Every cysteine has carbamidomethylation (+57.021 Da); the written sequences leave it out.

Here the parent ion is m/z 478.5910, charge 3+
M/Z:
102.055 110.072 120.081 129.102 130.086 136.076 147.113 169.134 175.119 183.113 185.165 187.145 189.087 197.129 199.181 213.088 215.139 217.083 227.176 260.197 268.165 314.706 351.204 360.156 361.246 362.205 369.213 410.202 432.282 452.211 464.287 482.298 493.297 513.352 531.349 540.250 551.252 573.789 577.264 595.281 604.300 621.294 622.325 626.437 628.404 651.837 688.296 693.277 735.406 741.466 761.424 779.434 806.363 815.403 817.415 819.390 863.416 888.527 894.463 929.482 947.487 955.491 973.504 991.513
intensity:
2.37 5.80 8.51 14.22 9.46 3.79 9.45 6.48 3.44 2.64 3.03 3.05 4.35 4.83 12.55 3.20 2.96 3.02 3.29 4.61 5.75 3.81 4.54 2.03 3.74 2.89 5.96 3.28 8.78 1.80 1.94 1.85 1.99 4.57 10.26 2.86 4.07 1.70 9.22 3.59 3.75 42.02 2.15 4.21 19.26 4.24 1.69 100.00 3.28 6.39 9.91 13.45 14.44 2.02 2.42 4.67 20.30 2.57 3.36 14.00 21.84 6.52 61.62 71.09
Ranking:
- ILTDPDLPVATLK, carrying a calcium ion in place of two protons (+37.947 Da) at an undetermined site	high
Neutral mass: 1432.751 Da
Peak labels: 693.277 b6 | 991.513 y9 | 973.504 y9-18 | 628.404 y6 | 806.363 b7 | 129.102 y1-18 | 199.181 a2 | 531.349 y5 | 130.086 y1-17 | 147.113 y1 | 432.282 y4 | 169.134 internal-PV-28 | 369.213 internal-PVAT | 268.165 internal-PVA | 197.129 internal-PV | 260.197 y2 | 189.087 internal-TD-28 | 651.837 y12-18(2+) | 314.706 y6(2+) | 604.300 y11(2+) | 361.246 y3 | 894.463 y8 | 227.176 b2 | 213.088 internal-DP | 187.145 internal-LT-28 | 217.083 internal-TD | 215.139 internal-LT | 482.298 internal-PVATL

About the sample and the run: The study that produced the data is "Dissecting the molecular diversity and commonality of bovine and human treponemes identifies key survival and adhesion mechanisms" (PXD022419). The sample: organism: Treponema phagedenis; material: cell pellet. For digestion, trypsin was used. Mass spectrometer used: Q Exactive.